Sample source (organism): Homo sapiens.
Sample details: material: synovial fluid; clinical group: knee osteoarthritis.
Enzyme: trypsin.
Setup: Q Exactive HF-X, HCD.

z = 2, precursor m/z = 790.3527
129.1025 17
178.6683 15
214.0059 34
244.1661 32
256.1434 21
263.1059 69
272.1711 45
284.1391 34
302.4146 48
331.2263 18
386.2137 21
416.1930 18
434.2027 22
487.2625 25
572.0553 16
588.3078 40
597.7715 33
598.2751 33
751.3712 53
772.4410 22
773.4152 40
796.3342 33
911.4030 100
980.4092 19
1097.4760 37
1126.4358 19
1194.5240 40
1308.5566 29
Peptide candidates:
* GDVGGPWC[Carbamidomethyl]YTTNPR | 99%
Chemical formula: C68H98N20O22S | Monoisotopic mass: 1578.6885 Da | Mass error: +1.5 ppm | Intensity explained: 52% | Backbone bonds with an ion: 8 of 13 | Protein: Plasminogen (PLG, P00747) | Position in protein: 536-549 | Taxon: Homo sapiens | Cleavage: one end was not made by the enzyme
Interpreted peaks: 256.1434: int. PW-CO, 272.1711: y(2), 284.1391: int. PW, 386.2137: y(3), 487.2625: y(4), 588.3078: y(5), 597.7715: y(9)²⁺, 598.2751: y(9)²⁺ 13C, 751.3712: y(6), 911.4030: y(7), 1097.4760: y(8), 1194.5240: y(9)